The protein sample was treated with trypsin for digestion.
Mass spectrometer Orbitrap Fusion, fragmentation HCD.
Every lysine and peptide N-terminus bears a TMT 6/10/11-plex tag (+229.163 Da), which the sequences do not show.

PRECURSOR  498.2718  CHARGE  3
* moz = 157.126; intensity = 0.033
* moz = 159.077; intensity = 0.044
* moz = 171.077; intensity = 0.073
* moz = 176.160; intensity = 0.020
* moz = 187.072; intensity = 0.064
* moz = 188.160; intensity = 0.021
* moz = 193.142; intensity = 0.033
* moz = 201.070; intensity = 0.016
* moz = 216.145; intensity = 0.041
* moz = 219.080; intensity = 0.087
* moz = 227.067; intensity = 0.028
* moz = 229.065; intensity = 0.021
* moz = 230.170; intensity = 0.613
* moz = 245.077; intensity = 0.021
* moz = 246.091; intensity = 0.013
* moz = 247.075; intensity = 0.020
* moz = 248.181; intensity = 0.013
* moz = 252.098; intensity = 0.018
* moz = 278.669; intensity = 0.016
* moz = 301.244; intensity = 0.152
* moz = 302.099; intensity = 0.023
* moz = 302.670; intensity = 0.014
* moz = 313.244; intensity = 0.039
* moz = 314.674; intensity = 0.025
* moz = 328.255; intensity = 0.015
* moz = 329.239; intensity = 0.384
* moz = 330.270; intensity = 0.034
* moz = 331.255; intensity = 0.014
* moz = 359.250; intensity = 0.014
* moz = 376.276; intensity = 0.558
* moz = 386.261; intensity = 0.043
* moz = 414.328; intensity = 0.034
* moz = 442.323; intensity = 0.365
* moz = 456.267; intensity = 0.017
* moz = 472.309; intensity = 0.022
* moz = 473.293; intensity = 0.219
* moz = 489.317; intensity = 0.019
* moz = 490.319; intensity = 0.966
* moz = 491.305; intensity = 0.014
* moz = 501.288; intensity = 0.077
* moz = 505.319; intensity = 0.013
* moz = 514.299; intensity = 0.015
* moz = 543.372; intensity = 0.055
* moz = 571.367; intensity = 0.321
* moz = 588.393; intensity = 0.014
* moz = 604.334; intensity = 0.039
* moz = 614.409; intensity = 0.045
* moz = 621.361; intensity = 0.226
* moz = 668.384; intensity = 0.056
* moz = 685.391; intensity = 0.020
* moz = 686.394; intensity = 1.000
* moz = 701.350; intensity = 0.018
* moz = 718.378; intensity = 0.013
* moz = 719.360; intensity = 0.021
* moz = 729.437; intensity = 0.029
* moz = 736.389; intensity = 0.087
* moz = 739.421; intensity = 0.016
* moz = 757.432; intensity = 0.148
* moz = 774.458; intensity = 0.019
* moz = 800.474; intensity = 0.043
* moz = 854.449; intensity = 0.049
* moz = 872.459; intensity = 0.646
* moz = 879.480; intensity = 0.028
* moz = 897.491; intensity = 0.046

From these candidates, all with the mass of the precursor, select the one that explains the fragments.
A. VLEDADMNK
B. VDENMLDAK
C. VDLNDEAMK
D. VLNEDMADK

Answer A: VLEDADMNK.

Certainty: 0.90
Marked peaks: 686.39 -> b_4+, 490.32 -> y_2+, 872.46 -> b_6+, 230.17 -> cleaved tag, 376.28 -> y_1+, 329.24 -> b_1+, 442.32 -> b_2+, 571.37 -> b_3+, 621.36 -> y_3+, 473.29 -> y_2-NH3+, 301.24 -> a_1+, 757.43 -> b_5+, 219.08 -> int DM-CO, 736.39 -> y_4+, 187.07 -> int DA, 668.38 -> b_4-H2O+, 543.37 -> a_3+, 854.45 -> b_6-H2O+, 159.08 -> int DA-CO, 604.33 -> y_3-NH3+, 414.33 -> a_2+, 729.44 -> a_5+, 227.07 -> int ED-H2O, 302.10 -> int DAD, 472.31 -> y_2-H2O+, 245.08 -> int ED, 719.36 -> y_4-NH3+, 247.08 -> int DM, 739.42 -> b_5-H2O+, 359.25 -> y_1-NH3+, 302.67 -> y_3-NH3++, 718.38 -> y_4-H2O+, 246.09 -> int MN